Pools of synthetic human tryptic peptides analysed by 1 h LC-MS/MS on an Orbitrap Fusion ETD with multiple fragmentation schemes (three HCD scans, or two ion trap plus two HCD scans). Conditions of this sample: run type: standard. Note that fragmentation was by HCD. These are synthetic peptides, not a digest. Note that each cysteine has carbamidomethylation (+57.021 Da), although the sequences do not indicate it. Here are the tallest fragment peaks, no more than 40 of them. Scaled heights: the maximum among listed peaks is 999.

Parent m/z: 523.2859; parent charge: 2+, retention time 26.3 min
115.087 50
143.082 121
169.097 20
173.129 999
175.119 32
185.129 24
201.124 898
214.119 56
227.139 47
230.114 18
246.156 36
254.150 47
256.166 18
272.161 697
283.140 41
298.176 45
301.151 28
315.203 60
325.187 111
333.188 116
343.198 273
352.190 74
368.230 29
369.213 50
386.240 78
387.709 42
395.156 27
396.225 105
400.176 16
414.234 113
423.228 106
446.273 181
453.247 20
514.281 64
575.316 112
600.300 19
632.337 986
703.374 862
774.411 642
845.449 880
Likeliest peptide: SLAAAGELSAR
Match confidence: confident, 99%
Lower-ranked matches: none close
Precursor mass error: +0.8 ppm
Bond coverage: 9 of 10
Observed mass: 1044.557 Da
Peak labels: internal-AA-CO at 115.087 | internal-AA at 143.082 | a2 at 173.129 | y1 at 175.119 | internal-LA at 185.129 | b2 at 201.124 | internal-AAA at 214.119 | y2 at 246.156 | b3-H2O at 254.150 | internal-LAA at 256.166 | b3 at 272.161 | a4 at 315.203 | b4-H2O at 325.187 | y3 at 333.188 | b4 at 343.198 | y7^2+ at 352.190 | a5 at 386.240 | y8^2+ at 387.709 | b5-H2O at 396.225 | b5 at 414.234 | y9^2+ at 423.228 | y4 at 446.273 | b6-H2O at 453.247 | p-H2O^2+ at 514.281 | y5 at 575.316 | b7 at 600.300 | y6 at 632.337 | y7 at 703.374 | y8 at 774.411 | y9 at 845.449